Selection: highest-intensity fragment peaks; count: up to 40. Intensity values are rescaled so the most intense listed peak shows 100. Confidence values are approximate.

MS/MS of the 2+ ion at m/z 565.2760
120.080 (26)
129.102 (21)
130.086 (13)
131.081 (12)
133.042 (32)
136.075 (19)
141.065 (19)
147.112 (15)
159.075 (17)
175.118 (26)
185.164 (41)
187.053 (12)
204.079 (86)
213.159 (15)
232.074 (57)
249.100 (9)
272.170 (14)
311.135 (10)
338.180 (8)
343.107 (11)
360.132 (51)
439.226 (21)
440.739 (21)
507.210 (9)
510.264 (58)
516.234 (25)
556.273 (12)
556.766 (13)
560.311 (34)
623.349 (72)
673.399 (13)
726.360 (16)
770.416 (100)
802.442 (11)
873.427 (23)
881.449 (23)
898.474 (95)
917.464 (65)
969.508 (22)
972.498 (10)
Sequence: C[+57.0215]AQFLATYR
Confidence: 99%
Mods: carbamidomethylation on C1
Molecular formula: C50H76N14O14S
Share of listed intensity explained: 65%
Bonds covered: 8 of 8
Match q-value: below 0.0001
Protein match: Protein transport protein Sec24C (sec-24.1, Q19371)
Location: 904-912
Protein's organism: Caenorhabditis elegans
Fragment assignments: {"120.080": "F immonium", "133.042": "a_1", "136.075": "Y immonium", "175.118": "y_1", "204.079": "a_2", "232.074": "b_2", "338.180": "y_2", "343.107": "b_3-NH3", "360.132": "b_3", "439.226": "y_3", "440.739": "y_7-H2O++", "510.264": "y_4", "556.273": "parent-H2O++", "556.766": "parent-NH3++", "623.349": "y_5", "770.416": "y_6", "881.449": "y_7-NH3", "898.474": "y_7", "969.508": "y_8"}

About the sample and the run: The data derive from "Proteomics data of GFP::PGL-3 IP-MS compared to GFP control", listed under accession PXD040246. organism=Caenorhabditis elegans. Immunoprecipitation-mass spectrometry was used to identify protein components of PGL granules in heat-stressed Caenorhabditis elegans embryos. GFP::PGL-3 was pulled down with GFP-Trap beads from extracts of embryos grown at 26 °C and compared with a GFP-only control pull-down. Conditions of this sample: material: embryos; treatment: heat stress (26 °C); extract: GFP-Trap immunoprecipitation. Digestion was done with trypsin. Precursors were fragmented using HCD; instrument: Orbitrap Exploris 480.